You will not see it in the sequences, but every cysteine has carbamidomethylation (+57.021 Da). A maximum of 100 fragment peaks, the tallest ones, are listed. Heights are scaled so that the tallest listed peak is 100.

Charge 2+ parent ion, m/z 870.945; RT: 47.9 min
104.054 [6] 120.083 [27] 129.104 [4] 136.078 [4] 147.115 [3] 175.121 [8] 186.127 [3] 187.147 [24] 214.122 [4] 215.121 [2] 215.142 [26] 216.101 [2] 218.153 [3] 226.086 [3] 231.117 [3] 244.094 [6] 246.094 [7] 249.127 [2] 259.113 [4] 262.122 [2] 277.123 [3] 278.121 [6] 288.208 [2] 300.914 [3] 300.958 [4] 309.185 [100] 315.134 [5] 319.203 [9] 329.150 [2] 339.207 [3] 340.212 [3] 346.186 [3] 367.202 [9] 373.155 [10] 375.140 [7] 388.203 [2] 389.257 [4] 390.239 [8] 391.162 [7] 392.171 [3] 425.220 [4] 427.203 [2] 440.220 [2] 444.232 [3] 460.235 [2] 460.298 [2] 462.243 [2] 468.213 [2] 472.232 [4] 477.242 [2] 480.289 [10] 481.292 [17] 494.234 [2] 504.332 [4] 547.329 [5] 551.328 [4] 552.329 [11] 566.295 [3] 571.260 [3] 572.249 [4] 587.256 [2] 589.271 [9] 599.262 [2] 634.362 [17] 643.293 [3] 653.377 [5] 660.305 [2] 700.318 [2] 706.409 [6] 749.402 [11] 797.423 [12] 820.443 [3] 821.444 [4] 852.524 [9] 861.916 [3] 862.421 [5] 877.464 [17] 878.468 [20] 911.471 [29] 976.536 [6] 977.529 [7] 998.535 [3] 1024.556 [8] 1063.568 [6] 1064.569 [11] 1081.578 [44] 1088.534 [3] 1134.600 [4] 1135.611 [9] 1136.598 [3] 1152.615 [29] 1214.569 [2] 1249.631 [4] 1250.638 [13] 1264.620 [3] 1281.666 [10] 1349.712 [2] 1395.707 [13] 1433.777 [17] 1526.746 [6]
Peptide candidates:
1. TLMNEAGLNYSSATIR: very strong
Mods: none; Theoretical neutral mass: 1739.8512 Da; Backbone bonds with an ion: 14 of 15; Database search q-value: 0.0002; Taxon: Carnobacterium maltaromaticum; Stretches of unproven order: T1-L2
Identified fragments: 104.05 is immonium M; 136.08 is immonium Y; 175.12 is y1; 187.15 is a2; 215.14 is b2; 288.21 is y2; 315.13 is internal NEA; 346.19 is b3; 375.14 is internal MNE; 389.26 is y3; 460.24 is b4; 460.30 is y4; 547.33 is y5; 571.26 is b5-H2O; 572.25 is b5-NH3; 589.27 is b5; 634.36 is y6; 643.29 is b6-NH3; 660.31 is b6; 797.42 is y7; 911.47 is y8; 1024.56 is y9; 1063.57 is y10-H2O; 1081.58 is y10; 1134.60 is y11-H2O; 1152.62 is y11; 1264.62 is y12-NH3; 1281.67 is y12; 1395.71 is y13; 1526.75 is y14
Further peaks fit a co-eluting peptide: EFNVDASVGAPQVSYR, 2+, precursor 869.93. Ions: 277.12 is b2; 425.22 is y3; 749.40 is y6; 820.44 is y7; 877.46 is y8; 976.54 is y9; 1249.63 is y12

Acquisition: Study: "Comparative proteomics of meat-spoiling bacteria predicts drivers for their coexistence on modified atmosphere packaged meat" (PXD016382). Recorded for this sample: material: bacterial cells; medium: meat simulation medium; time: exponential growth phase. Proteins were subjected to digestion with trypsin. Tandem mass spectra were obtained on Q Exactive HF-X by means of HCD fragmentation.